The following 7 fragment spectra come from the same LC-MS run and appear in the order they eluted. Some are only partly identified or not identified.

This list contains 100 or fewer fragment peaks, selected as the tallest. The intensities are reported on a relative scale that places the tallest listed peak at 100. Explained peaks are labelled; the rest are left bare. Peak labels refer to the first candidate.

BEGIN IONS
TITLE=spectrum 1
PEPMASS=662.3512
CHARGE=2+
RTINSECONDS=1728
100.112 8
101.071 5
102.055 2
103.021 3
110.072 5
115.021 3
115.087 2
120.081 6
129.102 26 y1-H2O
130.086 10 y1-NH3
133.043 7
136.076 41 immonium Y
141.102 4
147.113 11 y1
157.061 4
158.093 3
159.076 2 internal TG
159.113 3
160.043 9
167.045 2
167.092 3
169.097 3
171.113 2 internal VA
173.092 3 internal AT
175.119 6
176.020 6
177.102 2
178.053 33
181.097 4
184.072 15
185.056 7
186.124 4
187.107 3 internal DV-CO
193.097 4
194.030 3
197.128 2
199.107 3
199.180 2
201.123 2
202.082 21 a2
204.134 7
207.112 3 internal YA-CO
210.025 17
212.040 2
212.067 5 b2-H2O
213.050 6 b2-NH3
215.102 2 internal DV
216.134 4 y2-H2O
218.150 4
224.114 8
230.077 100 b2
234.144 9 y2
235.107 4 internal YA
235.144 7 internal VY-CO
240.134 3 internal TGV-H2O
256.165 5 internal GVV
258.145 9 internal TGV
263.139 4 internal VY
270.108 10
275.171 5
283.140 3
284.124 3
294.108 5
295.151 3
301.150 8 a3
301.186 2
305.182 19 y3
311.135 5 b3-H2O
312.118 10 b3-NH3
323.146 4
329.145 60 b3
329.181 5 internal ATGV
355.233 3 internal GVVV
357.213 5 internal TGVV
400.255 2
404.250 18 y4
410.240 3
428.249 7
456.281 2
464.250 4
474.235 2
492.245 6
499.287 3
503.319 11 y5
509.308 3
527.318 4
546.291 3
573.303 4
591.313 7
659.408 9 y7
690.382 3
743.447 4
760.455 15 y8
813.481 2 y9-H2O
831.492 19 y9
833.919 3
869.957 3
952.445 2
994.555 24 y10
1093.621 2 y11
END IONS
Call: NDVYATGVVVASK with an M+1 precursor (99%)
Modified residues: none | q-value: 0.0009 | Order taken from the database: N1-D2, G7-V8

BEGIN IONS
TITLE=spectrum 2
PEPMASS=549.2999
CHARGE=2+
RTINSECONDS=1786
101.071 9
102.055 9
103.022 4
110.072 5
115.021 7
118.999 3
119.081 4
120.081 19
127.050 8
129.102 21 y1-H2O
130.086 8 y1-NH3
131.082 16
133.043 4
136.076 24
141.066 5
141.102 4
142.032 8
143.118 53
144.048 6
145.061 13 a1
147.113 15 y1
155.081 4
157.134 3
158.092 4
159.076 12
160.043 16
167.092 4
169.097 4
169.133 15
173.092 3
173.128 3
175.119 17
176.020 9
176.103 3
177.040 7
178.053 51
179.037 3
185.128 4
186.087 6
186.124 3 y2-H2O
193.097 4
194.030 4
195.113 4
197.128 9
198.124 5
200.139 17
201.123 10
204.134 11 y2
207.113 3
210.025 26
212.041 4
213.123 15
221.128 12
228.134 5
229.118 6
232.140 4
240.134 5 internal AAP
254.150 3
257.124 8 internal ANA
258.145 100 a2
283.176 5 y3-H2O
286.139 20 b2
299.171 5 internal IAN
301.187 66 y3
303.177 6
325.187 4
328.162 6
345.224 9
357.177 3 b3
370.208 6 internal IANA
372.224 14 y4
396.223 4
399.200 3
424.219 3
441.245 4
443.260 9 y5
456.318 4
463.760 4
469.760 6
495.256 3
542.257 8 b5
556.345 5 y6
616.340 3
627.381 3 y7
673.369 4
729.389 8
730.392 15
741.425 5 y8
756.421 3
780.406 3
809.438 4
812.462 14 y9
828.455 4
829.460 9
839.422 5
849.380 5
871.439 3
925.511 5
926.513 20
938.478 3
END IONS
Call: [Carbamidomethyl]-DIANAIAAPGK (70%)

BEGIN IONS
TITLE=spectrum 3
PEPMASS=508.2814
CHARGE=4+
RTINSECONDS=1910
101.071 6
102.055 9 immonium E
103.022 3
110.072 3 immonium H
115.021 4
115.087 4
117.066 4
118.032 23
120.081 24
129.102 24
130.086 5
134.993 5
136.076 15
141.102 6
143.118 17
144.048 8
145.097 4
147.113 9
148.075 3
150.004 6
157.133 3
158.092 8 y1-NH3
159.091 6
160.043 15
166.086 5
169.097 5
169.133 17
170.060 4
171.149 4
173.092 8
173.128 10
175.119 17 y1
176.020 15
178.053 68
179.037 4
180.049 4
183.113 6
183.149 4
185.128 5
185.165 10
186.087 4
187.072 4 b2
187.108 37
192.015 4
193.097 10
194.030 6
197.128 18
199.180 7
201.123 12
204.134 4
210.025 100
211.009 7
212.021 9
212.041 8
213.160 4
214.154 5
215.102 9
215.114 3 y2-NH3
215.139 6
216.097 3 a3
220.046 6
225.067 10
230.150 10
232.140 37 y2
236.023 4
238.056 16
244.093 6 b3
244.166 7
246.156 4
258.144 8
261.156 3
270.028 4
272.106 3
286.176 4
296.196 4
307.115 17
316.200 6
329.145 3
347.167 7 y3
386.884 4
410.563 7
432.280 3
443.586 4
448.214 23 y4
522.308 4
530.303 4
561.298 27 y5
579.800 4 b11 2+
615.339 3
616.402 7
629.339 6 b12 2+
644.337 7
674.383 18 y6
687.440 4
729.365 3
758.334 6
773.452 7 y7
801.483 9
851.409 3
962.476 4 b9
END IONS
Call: AN[Deamidated]GHRPEAKPVVVLLTDGR (90%)
Modified residues: deamidation on N2 | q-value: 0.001 | Order taken from the database: A1-N2, H4-K9, P10-V11

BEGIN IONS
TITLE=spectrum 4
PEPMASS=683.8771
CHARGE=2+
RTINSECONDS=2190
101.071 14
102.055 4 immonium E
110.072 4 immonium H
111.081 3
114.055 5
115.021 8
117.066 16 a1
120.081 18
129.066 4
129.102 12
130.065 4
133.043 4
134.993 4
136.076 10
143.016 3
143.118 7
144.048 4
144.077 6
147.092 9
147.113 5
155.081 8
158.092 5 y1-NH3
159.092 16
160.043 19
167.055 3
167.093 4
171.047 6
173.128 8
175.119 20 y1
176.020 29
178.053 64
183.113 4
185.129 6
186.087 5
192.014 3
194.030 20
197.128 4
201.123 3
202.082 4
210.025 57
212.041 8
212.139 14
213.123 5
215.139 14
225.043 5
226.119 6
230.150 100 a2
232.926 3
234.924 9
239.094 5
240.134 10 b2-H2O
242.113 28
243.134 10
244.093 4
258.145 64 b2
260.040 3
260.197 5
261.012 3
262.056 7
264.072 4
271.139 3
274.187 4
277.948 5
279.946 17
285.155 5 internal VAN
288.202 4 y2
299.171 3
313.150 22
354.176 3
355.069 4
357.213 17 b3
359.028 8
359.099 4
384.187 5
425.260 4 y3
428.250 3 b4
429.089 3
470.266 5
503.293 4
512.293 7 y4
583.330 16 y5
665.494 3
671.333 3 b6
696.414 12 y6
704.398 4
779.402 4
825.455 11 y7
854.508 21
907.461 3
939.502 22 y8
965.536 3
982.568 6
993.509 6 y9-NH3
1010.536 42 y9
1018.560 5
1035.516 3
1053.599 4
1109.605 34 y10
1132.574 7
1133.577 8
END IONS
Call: [Carbamidomethyl]-SLVANEIASHLR (70%)

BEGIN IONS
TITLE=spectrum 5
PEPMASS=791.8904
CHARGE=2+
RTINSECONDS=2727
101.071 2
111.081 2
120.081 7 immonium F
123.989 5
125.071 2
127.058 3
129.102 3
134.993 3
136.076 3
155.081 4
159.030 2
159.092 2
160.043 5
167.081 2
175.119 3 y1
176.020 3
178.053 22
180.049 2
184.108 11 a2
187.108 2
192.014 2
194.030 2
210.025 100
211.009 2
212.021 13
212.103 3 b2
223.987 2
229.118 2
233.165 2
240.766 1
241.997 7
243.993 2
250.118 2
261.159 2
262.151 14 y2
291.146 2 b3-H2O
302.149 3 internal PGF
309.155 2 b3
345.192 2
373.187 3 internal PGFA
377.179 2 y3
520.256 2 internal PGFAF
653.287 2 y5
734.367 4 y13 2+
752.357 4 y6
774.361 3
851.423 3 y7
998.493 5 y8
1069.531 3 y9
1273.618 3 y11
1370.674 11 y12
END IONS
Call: NPPGFAFVVFEDSR with an M+1 precursor (99%)
Modified residues: none | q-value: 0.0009 | Order taken from the database: G4-F5, F10-E11

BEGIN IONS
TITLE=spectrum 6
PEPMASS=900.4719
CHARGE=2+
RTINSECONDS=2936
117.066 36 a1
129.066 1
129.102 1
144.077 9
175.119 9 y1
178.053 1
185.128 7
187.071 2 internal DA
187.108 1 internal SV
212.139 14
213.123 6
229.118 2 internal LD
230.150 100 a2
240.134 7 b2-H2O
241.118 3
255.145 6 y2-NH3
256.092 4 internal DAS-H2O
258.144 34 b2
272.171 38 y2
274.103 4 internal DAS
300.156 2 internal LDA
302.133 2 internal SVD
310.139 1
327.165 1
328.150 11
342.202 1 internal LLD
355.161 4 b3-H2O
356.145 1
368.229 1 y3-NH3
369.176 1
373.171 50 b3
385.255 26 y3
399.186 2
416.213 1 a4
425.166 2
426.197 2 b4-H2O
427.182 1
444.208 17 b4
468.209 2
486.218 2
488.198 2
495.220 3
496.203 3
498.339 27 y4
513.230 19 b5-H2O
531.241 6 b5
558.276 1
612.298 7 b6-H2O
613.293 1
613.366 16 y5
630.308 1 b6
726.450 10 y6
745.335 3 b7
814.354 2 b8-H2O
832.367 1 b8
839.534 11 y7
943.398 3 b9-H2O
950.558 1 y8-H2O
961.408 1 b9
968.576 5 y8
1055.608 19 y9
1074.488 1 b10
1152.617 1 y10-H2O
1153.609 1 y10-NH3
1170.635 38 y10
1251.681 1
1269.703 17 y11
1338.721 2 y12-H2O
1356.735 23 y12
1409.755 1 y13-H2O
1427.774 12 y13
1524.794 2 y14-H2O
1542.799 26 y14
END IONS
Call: [Carbamidomethyl]-SLDASVDSELLDILPR (45%)

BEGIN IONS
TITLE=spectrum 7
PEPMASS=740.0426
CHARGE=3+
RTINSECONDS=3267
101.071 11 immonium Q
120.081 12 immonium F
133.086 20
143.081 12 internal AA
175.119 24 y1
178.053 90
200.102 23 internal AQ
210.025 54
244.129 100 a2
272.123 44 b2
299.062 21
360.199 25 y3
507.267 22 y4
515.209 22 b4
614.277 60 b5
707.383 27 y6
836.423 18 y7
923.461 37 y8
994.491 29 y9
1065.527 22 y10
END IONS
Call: [Carbamidomethyl]-DVENVVGLAAQAASETVFGQR (65%) or D[Carbamidomethyl]VENVVGLAAQAASETVFGQR (5%)
The fragments leave the site open.

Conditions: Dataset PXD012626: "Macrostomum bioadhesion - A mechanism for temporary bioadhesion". The sample originates from Macrostomum lignano. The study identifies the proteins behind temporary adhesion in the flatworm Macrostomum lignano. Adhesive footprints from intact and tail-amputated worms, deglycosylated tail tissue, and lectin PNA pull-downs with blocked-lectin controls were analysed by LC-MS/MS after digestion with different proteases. Sample conditions: strain: DV1; material: adhesive footprints. enzyme=trypsin. The peptide ions were fragmented by HCD; the mass spectrometer was Q Exactive.